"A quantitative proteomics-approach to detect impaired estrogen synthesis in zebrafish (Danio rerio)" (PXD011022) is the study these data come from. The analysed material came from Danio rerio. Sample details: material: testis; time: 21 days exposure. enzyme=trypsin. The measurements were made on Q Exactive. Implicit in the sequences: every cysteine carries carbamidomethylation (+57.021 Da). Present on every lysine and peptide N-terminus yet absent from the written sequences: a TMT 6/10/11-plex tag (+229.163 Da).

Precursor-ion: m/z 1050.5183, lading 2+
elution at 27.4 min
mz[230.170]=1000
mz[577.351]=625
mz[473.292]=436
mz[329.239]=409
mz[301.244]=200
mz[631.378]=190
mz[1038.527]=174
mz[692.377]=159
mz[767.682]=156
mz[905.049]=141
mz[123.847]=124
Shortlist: {"VSGWGNTMSSTADSNK": 0.90}
Modified residues: only the fixed ones
Chemical formula: C82[13C]8H144N22[15N]2O31S
Error: -6.6 ppm
Share of listed intensity explained: 83%
Bond coverage: 5 of 15
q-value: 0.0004
Order not fixed by the main ion series: S2-G3, W4-M8, S9-A12, S14-K16
Ion assignments:
mz[230.170]=1000 <tag ion>
mz[577.351]=625 <y3>
mz[473.292]=436 <b3>
mz[329.239]=409 <b1>
mz[301.244]=200 <a1>
mz[631.378]=190 <n/a>
mz[1038.527]=174 <y8>
mz[692.377]=159 <y4>
mz[767.682]=156 <n/a>
mz[905.049]=141 <n/a>
mz[123.847]=124 <n/a>